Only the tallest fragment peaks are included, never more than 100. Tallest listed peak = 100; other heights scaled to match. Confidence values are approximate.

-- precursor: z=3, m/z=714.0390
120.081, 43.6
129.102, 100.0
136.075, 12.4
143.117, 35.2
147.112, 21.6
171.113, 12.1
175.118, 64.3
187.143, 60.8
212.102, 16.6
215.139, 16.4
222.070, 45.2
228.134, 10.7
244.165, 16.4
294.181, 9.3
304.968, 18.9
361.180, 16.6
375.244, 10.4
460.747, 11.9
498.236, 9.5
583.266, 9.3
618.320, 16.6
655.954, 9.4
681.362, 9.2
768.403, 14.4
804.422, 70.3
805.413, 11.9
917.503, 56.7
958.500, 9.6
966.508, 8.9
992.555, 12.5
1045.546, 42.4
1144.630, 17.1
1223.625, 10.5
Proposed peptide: KGNKEPNPMVQLSVQDVTR, fairly confident
Calculated mass: 2139.1106 Da; Precursor error: -7.2 ppm; Intensity explained: 35%; Bond coverage: 7 of 18; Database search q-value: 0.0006; Source protein: Extended synaptotagmin-1 (Esyt1, Q3U7R1); Location: 484-502; Taxon: Mus musculus; Order not shown by the fragments: K1-N7, P8-M9, S13-V14, Q15-T18
Peak annotations:
y1 175.118
y5 618.320
b7 768.403
y7 804.422
y8 917.503
y9 1045.546
y10 1144.630
b11 1223.625

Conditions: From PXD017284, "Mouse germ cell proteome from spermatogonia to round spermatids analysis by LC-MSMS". The sample material stems from Mus musculus. Proteomic profiling of mouse male germ cells isolated at nine sub-stages of spermatogenesis, from spermatogonia through meiosis to round spermatids. Each sample's peptides were split into five high-pH fractions and each fraction was analysed three times. Conditions of this sample: material: male germ cells; fraction: fraction 4. Protease for the digest: trypsin. Which instrument and fragmentation? Q Exactive HF and HCD.